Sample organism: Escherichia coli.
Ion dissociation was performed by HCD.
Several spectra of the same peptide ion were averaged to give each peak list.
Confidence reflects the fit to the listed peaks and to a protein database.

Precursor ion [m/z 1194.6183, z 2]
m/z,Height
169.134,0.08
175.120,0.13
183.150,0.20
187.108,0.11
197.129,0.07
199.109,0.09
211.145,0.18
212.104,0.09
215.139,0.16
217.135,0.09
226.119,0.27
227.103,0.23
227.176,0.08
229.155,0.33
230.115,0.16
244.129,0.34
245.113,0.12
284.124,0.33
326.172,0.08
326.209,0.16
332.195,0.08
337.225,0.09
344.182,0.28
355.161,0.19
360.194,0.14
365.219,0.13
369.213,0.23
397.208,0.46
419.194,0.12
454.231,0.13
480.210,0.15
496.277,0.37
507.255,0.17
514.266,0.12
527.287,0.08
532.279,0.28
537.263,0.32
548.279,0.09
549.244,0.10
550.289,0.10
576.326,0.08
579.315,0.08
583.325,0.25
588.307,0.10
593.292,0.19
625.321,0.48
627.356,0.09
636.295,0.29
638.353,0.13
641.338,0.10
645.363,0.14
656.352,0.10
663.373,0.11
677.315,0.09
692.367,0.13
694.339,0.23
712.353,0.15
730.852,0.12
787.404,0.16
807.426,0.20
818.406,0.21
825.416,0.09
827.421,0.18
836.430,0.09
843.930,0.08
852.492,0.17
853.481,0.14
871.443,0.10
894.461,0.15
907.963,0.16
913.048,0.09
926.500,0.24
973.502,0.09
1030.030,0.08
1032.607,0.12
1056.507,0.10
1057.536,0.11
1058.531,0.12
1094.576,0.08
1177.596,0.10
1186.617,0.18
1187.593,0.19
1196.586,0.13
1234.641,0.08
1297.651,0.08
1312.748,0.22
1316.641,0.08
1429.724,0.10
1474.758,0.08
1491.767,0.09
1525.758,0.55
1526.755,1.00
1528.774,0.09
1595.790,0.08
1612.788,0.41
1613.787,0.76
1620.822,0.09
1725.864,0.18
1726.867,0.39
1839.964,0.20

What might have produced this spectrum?
SVISYLLSPLEESVTESLHER, probability 99%

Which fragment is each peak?
1526.76 (y13 iso1), 1613.79 (y14 iso1), 1525.76 (y13), 1612.79 (y14), 532.28 (b5-H2O), 369.21 (b4-H2O), 1725.86 (y15), 645.36 (b6-H2O), 175.12 (y1), 1058.53 (y9 iso1), 663.37 (b6), 187.11 (b2), 1057.54 (y9), 550.29 (b5), 641.34 (y5), 871.44 (y7)

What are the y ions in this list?
y1, y5, y7, y9, y13, y14 and y15.

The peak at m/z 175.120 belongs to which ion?
m/z 175.120 is y1: the last residue (R), charge 1+.